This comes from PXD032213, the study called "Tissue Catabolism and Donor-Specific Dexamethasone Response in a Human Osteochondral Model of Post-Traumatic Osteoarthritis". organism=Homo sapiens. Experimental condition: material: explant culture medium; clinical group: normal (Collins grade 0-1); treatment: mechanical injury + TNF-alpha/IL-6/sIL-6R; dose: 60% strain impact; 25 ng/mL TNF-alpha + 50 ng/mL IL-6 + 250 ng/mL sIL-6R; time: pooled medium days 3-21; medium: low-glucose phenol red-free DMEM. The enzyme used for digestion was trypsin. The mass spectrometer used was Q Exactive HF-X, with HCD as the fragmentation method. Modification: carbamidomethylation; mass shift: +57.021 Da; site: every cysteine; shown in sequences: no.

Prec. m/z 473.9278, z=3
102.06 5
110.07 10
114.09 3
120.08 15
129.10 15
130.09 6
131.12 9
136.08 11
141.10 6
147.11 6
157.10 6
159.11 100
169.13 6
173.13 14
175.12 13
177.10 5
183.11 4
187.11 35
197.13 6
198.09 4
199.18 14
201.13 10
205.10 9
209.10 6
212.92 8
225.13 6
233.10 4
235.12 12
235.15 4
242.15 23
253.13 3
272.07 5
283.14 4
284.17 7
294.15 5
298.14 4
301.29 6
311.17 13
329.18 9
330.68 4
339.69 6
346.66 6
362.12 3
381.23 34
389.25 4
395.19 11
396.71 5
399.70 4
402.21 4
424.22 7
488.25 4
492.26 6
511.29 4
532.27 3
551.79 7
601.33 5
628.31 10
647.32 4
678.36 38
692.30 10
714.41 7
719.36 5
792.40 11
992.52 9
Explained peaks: 159.11 = a2, 678.36 = y6, 187.11 = b2, 381.23 = y3, 242.15 = internal LQ, 129.10 = y1-18, 173.13 = internal SI-28, 311.17 = internal LQS-18, 235.12 = internal PH, 792.40 = y7, 201.13 = internal SI, 110.07 = imm. H, 992.52 = y9, 329.18 = internal LQS, 551.79 = y10-18^2, 284.17 = y2, 339.69 = y6^2, 130.09 = y1-17, 492.26 = y4-18, 147.11 = y1, 396.71 = y7^2, 102.06 = imm. E, 298.14 = internal PAE, 488.25 = y9-17^2, 183.11 = internal SI-18, 330.68 = y6-18^2, 283.14 = internal NPA
Hits:
1. SVLQSINPAEPHK: 99%
Modifications: none
Chemical formula: C62H102N18O20
Monoisotopic mass: 1418.7518 Da
Backbone bonds with an ion: 7 of 12
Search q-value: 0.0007
Protein: Semaphorin-7A (SEMA7A, O75326)
Residues: 527-539
Residues whose order the peaks leave open: S1-V2, L3-Q4, S5-I6, P8-E10